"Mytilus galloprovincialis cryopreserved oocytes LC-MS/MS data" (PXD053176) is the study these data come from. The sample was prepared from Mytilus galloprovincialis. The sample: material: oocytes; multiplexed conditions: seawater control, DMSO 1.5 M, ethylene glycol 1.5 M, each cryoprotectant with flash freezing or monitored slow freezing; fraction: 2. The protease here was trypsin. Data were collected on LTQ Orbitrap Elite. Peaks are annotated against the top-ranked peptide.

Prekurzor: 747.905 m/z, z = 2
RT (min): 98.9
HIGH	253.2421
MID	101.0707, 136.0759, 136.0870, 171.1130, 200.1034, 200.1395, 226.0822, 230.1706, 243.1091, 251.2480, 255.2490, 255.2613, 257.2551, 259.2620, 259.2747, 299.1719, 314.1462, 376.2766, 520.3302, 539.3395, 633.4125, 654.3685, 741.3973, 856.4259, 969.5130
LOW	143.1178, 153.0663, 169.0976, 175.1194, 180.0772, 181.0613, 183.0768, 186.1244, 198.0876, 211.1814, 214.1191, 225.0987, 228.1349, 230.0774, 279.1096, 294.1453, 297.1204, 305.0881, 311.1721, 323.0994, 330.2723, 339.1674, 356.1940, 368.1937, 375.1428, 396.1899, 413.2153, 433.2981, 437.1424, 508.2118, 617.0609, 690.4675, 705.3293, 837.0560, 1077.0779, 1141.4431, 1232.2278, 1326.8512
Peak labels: 376.28 y1 +K[TMT6plex], 539.34 y2 +Y, 654.37 y3 +D, 741.40 y4 +S, 856.43 y5 +D, 969.51 y6 +L, 171.11 b2 +VA, 299.17 b3 +Q, 413.22 b4 +N, 396.19 b4-NH3, 143.12 a2, 314.15 int AQN, 356.19 int QNI, 101.07 Imm-Q, 136.08 Imm-Y, 230.17 intact tag
Peptide candidates: {"VAQNILDSDYK[TMT6plex]": "99%"}
Modifications: a TMT 6/10/11-plex tag on K11
Formula: C63[13C]4H108N15[15N]O22
Calculated monoisotopic mass: 1493.7929 Da
Bond coverage: 9 of 10
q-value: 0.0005